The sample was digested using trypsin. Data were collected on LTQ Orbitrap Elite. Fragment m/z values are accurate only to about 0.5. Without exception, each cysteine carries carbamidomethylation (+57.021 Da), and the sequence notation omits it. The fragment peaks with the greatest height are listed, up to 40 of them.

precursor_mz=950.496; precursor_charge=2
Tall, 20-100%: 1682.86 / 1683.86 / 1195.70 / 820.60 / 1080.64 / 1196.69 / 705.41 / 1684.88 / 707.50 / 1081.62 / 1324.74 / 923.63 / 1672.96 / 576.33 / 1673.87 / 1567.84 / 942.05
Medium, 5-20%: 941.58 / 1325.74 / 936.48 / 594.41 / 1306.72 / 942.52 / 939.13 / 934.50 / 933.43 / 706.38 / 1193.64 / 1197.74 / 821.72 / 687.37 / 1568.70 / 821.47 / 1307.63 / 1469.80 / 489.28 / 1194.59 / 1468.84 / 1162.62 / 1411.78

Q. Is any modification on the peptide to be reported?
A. Modifications to report: none.

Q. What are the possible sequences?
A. ARPVAVLLMEDESGVDAK
Confidence in the match: firm

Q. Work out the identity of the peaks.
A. 489.28 is y5, 576.33 is y6, 594.41 is b6, 687.37 is y7-H2O, 705.41 is y7, 706.38 is y7+i, 707.50 is b7, 820.60 is b8, 821.47 is b8+i, 923.63 is a9, 934.50 is b9-NH3, 941.58 is precursor-H2O²⁺, 1080.64 is b10 or y10, 1193.64 is y11, 1194.59 is y11+i, 1195.70 is b11, 1196.69 is b11+i, 1306.72 is y12 or b12-H2O, 1324.74 is b12, 1325.74 is b12+i, 1411.78 is b13, 1468.84 is b14, 1469.80 is b14+i, 1567.84 is b15, 1568.70 is b15+i, 1672.96 is y16, 1673.87 is y16+i, 1682.86 is b16, 1683.86 is b16+i